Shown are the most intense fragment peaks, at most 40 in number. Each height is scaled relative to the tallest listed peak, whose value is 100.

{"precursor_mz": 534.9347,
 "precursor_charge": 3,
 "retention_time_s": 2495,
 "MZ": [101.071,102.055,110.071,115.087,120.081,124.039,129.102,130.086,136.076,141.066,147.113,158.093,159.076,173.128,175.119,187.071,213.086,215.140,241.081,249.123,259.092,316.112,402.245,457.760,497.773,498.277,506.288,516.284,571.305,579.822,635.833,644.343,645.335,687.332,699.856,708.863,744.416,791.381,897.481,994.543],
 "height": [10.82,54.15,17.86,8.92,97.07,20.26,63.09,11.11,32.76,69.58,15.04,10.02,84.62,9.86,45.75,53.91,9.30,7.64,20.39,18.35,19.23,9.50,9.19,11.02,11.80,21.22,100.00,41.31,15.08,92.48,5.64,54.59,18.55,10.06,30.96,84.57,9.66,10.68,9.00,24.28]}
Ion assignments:
101.071: Q immonium
102.055: E immonium
120.081: F immonium
158.093: y1-NH3
159.076: a2
175.119: y1
187.071: b2
241.081: internal EE-H2O
259.092: internal EE
316.112: b3
402.245: y3
457.760: y7²⁺
497.773: y8-NH3²⁺
506.288: y8²⁺
571.305: y9-NH3²⁺
579.822: y9²⁺
635.833: y10-NH3²⁺
644.343: y10²⁺
645.335: y5
699.856: y11-H2O²⁺
708.863: y11²⁺
897.481: y7-NH3
994.543: y8-NH3
Assignment: GEEEFPLRNEQVR (99%)
PTMs: none
Error: +1.5 ppm
Explained intensity: 70%
Cleavages seen: 8 of 12
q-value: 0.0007
Species: Sus scrofa
Neutral mass: 1601.782 Da

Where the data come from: Biological source: Sus scrofa domesticus. Recorded for this sample: strain: primary endometrial cells; material: extracellular vesicles from cell culture medium; medium: DMEM without fetal bovine serum. For digestion, trypsin was used. Data acquired on Q Exactive.